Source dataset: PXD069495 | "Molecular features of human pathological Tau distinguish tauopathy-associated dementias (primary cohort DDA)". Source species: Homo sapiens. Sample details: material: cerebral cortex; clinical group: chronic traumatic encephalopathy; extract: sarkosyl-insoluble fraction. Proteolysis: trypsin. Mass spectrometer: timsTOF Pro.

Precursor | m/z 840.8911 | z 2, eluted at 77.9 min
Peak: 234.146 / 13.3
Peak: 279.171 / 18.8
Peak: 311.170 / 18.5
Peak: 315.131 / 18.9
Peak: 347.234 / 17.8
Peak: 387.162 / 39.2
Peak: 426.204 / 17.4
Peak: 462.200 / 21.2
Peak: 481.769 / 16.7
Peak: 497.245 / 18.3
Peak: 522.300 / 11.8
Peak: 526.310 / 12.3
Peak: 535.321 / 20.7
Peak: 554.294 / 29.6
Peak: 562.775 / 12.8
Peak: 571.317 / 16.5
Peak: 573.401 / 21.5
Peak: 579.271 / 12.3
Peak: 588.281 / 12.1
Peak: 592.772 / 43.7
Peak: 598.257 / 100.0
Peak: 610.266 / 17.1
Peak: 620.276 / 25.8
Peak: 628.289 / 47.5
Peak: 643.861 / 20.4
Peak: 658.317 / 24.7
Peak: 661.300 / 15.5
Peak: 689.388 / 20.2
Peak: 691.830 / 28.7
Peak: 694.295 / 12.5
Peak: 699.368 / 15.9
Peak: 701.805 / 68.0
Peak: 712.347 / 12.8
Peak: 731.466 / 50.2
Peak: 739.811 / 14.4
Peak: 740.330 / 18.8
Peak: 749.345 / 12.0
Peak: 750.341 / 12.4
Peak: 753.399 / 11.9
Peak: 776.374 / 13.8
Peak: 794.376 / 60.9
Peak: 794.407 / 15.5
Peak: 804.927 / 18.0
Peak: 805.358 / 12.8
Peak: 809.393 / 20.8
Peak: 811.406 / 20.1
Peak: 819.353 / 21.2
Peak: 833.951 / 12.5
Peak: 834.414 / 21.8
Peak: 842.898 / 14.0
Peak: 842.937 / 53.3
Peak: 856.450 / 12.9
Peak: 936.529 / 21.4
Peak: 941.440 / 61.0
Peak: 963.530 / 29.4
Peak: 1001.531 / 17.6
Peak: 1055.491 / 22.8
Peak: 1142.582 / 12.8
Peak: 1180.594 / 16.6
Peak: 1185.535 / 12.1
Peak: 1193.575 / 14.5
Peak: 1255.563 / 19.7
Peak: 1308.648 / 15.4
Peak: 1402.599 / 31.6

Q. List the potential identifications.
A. RDDPNPVFNEAM[+15.9949]IF
How sure: near certain, 99%

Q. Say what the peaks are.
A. [(279.171, "y2"), (311.170, "int. NPV"), (315.131, "int. NEA"), (387.162, "b3"), (426.204, "y3"), (462.200, "int. FNEA"), (497.245, "y4"), (592.772, "b10++"), (598.257, "b5"), (628.289, "b11++"), (658.317, "int. PVFNEA"), (701.805, "b12++"), (740.330, "y6"), (749.345, "b13-H2O++"), (776.374, "b7-H2O"), (794.376, "b7"), (941.440, "b8"), (1055.491, "b9"), (1255.563, "b11"), (1402.599, "b12")]

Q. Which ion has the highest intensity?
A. m/z 598.257 = b5; the first 5 residues (RDDPN), charge 1+.